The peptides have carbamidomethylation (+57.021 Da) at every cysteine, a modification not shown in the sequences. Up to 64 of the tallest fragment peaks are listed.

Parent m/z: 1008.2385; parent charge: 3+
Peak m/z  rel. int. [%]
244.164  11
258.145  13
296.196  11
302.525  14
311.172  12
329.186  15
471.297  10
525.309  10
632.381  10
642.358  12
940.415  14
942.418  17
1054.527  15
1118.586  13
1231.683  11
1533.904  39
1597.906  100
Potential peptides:
#1 TGVAFLALQTGAPVVPVGLIGTDKVM[Oxidation]PVGAK | 60%
#2 none of these | 40%
Peak annotations: 258.145: b3; 296.196: internal PVV; 311.172: b4-H2O; 329.186: b4; 471.297: y5; 642.358: b7-H2O; 1118.586: y11; 1231.683: y12; 1533.904: y16-CH4SO; 1597.906: y16

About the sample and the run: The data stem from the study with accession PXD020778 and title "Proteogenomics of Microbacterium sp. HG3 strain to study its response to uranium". The sample is from Microbacterium sp. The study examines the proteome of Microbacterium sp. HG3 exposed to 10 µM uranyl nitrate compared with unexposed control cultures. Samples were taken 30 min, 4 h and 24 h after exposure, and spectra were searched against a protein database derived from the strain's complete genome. The sample: strain: HG3. Cleaved with trypsin. These spectra were measured on Q Exactive HF.